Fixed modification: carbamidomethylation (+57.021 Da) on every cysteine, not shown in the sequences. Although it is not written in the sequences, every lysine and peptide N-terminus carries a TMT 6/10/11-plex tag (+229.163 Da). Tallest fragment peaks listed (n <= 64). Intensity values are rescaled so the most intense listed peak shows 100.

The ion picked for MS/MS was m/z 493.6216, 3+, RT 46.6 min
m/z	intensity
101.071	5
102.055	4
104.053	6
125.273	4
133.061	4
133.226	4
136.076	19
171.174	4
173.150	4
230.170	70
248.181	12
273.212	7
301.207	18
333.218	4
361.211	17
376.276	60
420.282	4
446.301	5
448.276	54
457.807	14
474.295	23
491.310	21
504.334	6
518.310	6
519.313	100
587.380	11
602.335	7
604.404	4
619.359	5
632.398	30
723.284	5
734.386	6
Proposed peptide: AFAIIDQDK (prob. 0.99)
Chemical formula: C62[13C]8H113N13[15N]2O19 | Monoisotopic mass: 1477.8546 Da | Precursor mass error: -7.9 ppm | Matched intensity: 68% | Bonds covered: 7 of 8 | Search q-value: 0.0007 | Organism: Danio rerio
Fragment annotation: immonium Q at 101.071, whole tag at 230.170, a1 at 273.212, b1 at 301.207, y1 at 376.276, a2 at 420.282, b2 at 448.276, b3 at 519.313, y3-NH3 at 602.335, a4 at 604.404, y3 at 619.359, b4 at 632.398, y4 at 734.386

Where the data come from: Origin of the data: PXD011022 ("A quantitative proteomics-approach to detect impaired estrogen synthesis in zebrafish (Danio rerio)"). Species of origin: Danio rerio. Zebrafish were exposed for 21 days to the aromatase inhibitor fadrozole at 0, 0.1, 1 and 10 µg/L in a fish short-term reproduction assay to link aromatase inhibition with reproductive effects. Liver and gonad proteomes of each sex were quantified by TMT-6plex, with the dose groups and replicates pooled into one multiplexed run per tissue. Experimental condition: material: testis; time: 21 days exposure. Peptides were generated by digestion with trypsin. Instrument | Q Exactive.